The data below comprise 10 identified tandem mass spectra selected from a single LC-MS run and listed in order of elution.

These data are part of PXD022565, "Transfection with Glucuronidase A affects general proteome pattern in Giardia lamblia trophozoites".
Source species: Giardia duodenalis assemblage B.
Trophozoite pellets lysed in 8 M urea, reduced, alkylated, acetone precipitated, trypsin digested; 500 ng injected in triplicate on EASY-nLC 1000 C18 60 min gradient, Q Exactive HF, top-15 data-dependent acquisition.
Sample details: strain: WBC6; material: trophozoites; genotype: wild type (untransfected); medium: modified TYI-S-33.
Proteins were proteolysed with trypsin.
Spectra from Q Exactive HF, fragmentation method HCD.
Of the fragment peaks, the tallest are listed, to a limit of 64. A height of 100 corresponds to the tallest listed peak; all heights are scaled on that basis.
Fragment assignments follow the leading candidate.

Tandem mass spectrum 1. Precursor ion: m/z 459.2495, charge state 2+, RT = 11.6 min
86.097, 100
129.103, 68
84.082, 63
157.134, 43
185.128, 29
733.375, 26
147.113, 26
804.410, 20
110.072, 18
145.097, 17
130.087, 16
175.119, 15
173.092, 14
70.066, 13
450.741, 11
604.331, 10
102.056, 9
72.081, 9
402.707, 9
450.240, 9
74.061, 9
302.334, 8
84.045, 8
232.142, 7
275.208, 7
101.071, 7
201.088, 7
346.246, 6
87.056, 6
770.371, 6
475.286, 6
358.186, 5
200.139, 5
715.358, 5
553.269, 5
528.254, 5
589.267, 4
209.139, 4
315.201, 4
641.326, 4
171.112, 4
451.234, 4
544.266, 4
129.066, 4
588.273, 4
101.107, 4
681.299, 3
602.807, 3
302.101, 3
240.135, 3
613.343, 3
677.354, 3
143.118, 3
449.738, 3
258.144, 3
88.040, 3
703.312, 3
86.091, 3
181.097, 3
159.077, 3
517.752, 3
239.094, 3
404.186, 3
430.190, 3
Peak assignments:
imm. E-H2O 84.045
imm. K-NH3 84.082
imm. L/I 86.097
imm. K 101.107
imm. E 102.056
y1-H2O 129.103
y1-NH3 130.087
y1 147.113
a2 157.134
int. AE-CO 173.092
b2 185.128
int. AK 200.139
int. AE 201.088
y2 275.208
y3 346.246
y6-H2O^2 358.186
y7^2 402.707
p-NH3^2 450.741
y4 475.286
y5 604.331
y6-H2O 715.358
y6 733.375
y7 804.410
Possible peptides:
#1 LAEEEAKK - confident, 99%
Calculated monoisotopic mass: 916.4866 Da | Backbone bonds with an ion: 7 of 7 | Neutral mass: 916.484 Da

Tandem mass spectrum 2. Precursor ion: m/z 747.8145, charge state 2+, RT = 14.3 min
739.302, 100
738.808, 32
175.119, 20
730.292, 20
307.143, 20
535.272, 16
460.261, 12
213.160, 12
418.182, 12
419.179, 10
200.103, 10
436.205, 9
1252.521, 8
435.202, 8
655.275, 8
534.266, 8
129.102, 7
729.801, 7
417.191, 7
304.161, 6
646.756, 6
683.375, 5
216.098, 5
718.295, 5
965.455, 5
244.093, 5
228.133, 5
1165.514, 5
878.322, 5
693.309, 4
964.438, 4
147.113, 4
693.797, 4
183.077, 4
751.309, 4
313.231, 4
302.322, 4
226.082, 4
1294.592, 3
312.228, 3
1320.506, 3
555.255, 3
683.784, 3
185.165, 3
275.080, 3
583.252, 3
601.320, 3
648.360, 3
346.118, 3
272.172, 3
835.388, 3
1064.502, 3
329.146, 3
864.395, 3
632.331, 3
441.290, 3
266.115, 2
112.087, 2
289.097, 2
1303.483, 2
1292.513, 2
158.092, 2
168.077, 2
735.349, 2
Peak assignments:
imm. R-NH3 112.087
a2 158.092
b2-H2O 168.077
y1 175.119
b3-NH3 266.115
y2 304.161
y3 460.261
b6-NH3 583.252
y10-NH3^2 646.756
y10^2 655.275
y11^2 683.784
y5-NH3 718.295
p-H2O^2 738.808
p-NH3^2 739.302
y6-NH3 878.322
y10-NH3 1292.513
b11-NH3 1303.483
b11 1320.506
Possible peptides:
#1 QGPGPYC(cam)C(cam)DRER - probable, 90%
Calculated monoisotopic mass: 1493.6140 Da | Backbone bonds with an ion: 5 of 11 | Neutral mass: 1493.614 Da

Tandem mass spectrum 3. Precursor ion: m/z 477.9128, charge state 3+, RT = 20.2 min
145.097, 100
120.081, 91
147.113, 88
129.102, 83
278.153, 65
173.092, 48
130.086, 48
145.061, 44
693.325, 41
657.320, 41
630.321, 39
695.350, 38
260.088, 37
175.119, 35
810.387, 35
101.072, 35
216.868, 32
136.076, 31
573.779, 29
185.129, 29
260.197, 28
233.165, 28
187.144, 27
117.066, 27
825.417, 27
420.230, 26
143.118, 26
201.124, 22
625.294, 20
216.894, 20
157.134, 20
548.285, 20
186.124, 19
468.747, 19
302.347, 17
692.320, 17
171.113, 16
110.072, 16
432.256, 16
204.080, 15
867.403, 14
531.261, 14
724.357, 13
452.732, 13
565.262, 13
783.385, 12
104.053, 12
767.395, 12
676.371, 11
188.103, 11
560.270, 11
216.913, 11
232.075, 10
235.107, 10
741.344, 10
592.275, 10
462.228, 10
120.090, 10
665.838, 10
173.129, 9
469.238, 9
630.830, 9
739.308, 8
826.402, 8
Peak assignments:
imm. Q 101.072
imm. H 110.072
y1-H2O 129.102
y1-NH3 130.086
imm. Y 136.076
a2 145.097
y1 147.113
b2 173.092
y2 260.197
y7^2 452.732
y10-NH3^2 565.262
y10^2 573.779
y11^2 630.321
y12-NH3^2 657.320
y12^2 665.838
y6 767.395
Possible peptides:
#1 TALGQGHSYQELK - confident, 99%
Calculated monoisotopic mass: 1430.7154 Da | Backbone bonds with an ion: 7 of 12 | Neutral mass: 1430.717 Da
Probably mixed in: SGDFQC(cam)LK [z=2] - b2 145.061, b3 260.088, y3 420.230, y4 548.285, y5 695.350, y6 810.387, y7 867.403

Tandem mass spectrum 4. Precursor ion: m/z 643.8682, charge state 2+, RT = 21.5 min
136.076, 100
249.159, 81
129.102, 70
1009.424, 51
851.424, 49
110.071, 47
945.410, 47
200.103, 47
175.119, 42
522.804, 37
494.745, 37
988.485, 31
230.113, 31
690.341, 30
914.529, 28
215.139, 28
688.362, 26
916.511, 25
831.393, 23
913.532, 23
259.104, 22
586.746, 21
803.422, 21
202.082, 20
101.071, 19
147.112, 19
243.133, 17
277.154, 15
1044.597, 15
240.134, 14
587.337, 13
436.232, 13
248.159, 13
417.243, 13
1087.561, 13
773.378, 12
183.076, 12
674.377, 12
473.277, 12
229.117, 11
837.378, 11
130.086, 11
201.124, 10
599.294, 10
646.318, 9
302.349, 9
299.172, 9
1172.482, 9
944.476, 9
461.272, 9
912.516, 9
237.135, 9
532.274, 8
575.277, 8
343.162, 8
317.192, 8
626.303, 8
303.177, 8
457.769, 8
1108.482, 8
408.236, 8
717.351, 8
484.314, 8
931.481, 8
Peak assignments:
y1-H2O 129.102
y1-NH3 130.086
y1 147.112
a2 215.139
b2 243.133
y2 248.159
y4 461.272
b4 484.314
y9^2 522.804
y10^2 587.337
y6 674.377
y7 803.422
y8 916.511
y9 1044.597
Possible peptides:
#1 IEKLENVNVTK - confident, 99%
Calculated monoisotopic mass: 1285.7242 Da | Backbone bonds with an ion: 8 of 10 | Neutral mass: 1285.722 Da
Probably mixed in: AQVHYLEEAAR [z=2] - y1 175.119, b2 200.103, b3 299.172, y3 317.192, b4 436.232, y5 575.277, b5 599.294, y6 688.362, y7 851.424, y8 988.485

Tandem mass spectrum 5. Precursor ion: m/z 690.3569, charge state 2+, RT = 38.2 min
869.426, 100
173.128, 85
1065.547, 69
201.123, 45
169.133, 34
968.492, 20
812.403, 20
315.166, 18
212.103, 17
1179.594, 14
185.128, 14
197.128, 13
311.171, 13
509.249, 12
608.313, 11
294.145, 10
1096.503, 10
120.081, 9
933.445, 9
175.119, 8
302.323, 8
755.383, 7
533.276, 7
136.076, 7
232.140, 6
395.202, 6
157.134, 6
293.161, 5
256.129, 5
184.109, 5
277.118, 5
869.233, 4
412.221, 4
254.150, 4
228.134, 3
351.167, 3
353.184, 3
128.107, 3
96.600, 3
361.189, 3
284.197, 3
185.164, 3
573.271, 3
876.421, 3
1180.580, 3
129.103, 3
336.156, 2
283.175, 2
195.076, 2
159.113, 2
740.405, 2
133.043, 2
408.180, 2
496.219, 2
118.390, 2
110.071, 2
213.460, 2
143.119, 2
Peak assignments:
imm. F 120.081
imm. Y 136.076
int. PV-CO 169.133
a2 173.128
y1 175.119
int. NP-CO 184.109
int. PV 197.128
b2 201.123
int. NP 212.103
int. IN 228.134
y2 232.140
int. PVG 254.150
int. NPV 311.171
b3 315.166
int. FVN 361.189
y3 395.202
b4 412.221
y4 509.249
y10^2 533.276
y5 608.313
y6 755.383
y7 812.403
y8 869.426
y9 968.492
y10 1065.547
y11 1179.594
Possible peptides:
#1 SINPVGGFVNYGR - confident, 99%
Calculated monoisotopic mass: 1378.6993 Da | Backbone bonds with an ion: 11 of 12 | Neutral mass: 1378.699 Da

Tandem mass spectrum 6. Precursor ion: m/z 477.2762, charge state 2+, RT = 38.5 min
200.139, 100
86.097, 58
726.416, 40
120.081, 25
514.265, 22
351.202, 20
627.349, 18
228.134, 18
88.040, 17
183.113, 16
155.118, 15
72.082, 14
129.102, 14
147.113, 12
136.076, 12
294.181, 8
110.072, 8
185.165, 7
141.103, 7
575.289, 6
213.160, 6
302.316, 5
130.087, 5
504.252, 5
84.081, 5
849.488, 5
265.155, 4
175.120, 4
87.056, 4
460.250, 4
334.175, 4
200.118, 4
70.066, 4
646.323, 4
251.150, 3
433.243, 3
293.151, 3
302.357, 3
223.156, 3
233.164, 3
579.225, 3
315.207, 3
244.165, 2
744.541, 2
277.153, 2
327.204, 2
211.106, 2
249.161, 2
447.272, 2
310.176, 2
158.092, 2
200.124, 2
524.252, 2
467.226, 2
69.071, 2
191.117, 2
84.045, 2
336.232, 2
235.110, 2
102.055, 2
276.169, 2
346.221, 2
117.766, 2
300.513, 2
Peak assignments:
imm. V 72.082
imm. K-NH3 84.081
imm. L/I 86.097
a1 87.056
imm. F 120.081
y1-H2O 129.102
y1-NH3 130.087
imm. Y 136.076
y1 147.113
int. IV-CO 185.165
a2 200.139
b2-NH3 211.106
int. IV 213.160
b2 228.134
y2-H2O 276.169
y2-NH3 277.153
y2 294.181
b3-NH3 310.176
b3 327.204
y3-NH3 334.175
y3 351.202
int. VLYG 433.243
y4 514.265
y5 627.349
y6 726.416
Possible peptides:
#1 NIVLYGFK - confident, 99%
Calculated monoisotopic mass: 952.5382 Da | Backbone bonds with an ion: 6 of 7 | Neutral mass: 952.538 Da

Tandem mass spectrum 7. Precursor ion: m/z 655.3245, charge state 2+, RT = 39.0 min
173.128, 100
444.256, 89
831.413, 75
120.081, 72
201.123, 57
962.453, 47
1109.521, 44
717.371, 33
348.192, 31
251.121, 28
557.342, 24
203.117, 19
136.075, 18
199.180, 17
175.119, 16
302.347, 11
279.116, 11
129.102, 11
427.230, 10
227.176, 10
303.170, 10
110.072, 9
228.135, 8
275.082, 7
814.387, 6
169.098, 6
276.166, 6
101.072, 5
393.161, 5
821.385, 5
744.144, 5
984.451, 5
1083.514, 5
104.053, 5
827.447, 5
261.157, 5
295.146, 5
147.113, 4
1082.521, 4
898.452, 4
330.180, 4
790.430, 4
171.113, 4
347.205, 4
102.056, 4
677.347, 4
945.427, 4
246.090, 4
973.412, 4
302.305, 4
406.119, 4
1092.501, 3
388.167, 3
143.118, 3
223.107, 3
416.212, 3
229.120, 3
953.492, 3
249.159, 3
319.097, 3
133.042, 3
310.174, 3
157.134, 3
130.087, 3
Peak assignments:
imm. M 104.053
imm. F 120.081
imm. C(cam) 133.042
int. PA 169.098
a2 173.128
y1 175.119
b2 201.123
int. MN 246.090
int. FM-CO 251.121
int. IF 261.157
int. NC(cam) 275.082
y2 276.166
int. FM 279.116
b3-H2O 330.180
y3 347.205
b3 348.192
int. NC(cam)L 388.167
int. FMN 393.161
int. MNC(cam) 406.119
y7^2 416.212
y4-NH3 427.230
y4 444.256
y5 557.342
y6 717.371
y7-NH3 814.387
y7 831.413
b8-H2O 945.427
y8 962.453
y9-NH3 1092.501
y9 1109.521
Possible peptides:
#1 SIFMNC(cam)LPATR - confident, 99%
Calculated monoisotopic mass: 1308.6319 Da | Backbone bonds with an ion: 9 of 10 | Neutral mass: 1308.634 Da

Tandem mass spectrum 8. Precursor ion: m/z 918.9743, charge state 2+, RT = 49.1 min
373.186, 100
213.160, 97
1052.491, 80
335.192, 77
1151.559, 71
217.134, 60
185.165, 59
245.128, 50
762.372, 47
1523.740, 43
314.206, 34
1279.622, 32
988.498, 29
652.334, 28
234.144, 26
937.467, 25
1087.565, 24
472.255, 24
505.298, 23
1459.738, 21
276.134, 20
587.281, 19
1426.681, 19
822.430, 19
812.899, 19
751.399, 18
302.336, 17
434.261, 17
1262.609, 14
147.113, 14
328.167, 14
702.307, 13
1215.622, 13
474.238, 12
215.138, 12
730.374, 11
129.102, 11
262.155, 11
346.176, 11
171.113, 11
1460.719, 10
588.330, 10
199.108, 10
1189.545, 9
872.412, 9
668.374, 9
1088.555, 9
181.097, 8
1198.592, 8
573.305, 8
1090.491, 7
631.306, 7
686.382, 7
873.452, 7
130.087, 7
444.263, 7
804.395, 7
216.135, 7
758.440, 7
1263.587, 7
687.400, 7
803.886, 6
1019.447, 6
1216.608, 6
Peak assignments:
y1-H2O 129.102
y1-NH3 130.087
y1 147.113
int. AV 171.113
int. TP-H2O 181.097
a2 185.165
int. TP 199.108
b2 213.160
int. LT 215.138
y2-H2O 216.135
int. PF-CO 217.134
y2 234.144
int. PF 245.128
int. FQ 276.134
b3 314.206
int. TPF-H2O 328.167
y3 335.192
int. TPF 346.176
int. PFQ 373.186
y4 434.261
int. PFQV 472.255
y5 505.298
int. PFQVD 587.281
y12-H2O^2 631.306
y6 652.334
b6-H2O 668.374
b6 686.382
y7-CH4SO 687.400
int. PFQVDD 702.307
y14-CH4SO^2 730.374
y7 751.399
y8-CH4SO 758.440
y14^2 762.372
y15-H2O^2 803.886
y15-H2O^2 M+1 804.395
y15^2 812.899
y8 822.430
y9 937.467
y10-CH4SO 988.498
y10 1052.491
y11-CH4SO 1087.565
y11 1151.559
y12-CH4SO 1215.622
y12 1279.622
y13 1426.681
y14-CH4SO 1459.738
y14 1523.740
Possible peptides:
#1 VLTPFQVDDAVM(ox)AVTSK - confident, 99%
Calculated monoisotopic mass: 1835.9339 Da | Backbone bonds with an ion: 15 of 16 | Neutral mass: 1835.934 Da

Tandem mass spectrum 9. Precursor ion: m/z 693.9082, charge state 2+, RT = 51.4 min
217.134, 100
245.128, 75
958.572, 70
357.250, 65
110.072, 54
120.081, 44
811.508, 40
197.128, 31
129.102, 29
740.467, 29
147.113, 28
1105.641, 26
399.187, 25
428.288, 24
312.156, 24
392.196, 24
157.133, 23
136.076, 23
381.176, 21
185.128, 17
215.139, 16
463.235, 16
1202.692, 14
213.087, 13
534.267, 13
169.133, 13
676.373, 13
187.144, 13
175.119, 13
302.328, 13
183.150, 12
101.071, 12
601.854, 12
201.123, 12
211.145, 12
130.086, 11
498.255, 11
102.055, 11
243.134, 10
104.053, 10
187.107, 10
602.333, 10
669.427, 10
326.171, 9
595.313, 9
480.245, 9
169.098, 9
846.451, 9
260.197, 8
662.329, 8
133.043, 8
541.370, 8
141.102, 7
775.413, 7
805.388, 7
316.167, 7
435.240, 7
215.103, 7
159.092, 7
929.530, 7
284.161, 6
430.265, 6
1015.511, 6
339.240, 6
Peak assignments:
imm. Q 101.071
imm. F 120.081
y1-H2O 129.102
y1-NH3 130.086
y1 147.113
a2 157.133
b2 185.128
y2 260.197
int. APF 316.167
y3-H2O 339.240
y3 357.250
int. PFF 392.196
y4 428.288
int. APFF 463.235
y5 541.370
y11^2 601.854
int. PFFAAQ 662.329
y6 669.427
y7 740.467
y8 811.508
b8 846.451
y9 958.572
y10 1105.641
y11 1202.692
Possible peptides:
#1 IAPFFAAQLAPLK - confident, 99%
Calculated monoisotopic mass: 1385.8071 Da | Backbone bonds with an ion: 11 of 12 | Neutral mass: 1385.802 Da

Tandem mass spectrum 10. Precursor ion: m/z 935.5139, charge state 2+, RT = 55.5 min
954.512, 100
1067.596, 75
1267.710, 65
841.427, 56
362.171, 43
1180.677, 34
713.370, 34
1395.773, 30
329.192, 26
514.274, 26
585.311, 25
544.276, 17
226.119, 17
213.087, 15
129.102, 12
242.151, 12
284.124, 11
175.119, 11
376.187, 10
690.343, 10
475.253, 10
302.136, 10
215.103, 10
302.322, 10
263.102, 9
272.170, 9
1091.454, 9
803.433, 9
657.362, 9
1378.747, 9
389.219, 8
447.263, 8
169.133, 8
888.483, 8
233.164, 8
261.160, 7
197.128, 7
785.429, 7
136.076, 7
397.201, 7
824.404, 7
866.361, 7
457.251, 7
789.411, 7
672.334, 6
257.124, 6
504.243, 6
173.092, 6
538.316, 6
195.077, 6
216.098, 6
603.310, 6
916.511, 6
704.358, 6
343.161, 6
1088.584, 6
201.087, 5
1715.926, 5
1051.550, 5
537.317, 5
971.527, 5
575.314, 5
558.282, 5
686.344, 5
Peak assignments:
y1 175.119
b2 215.103
int. QS 216.098
int. FL-CO 233.164
int. LQ 242.151
int. QQ 257.124
int. FL 261.160
int. DF 263.102
y2 272.170
y3 329.192
b3 362.171
int. DFL 376.187
int. FLQ 389.219
a4 447.263
y4 457.251
b4 475.253
int. DFLQ 504.243
y5 514.274
a5 575.314
y6 585.311
b5 603.310
b6-H2O 672.334
b6 690.343
y7 713.370
b7-H2O 785.429
b7 803.433
y8-NH3 824.404
y8 841.427
b8 916.511
y9 954.512
y10 1067.596
y11 1180.677
y12 1267.710
y13-NH3 1378.747
y13 1395.773
Possible peptides:
#1 VDFLQSLILQQAGQGPR - confident, 99%
Calculated monoisotopic mass: 1869.0108 Da | Backbone bonds with an ion: 15 of 16 | Neutral mass: 1869.013 Da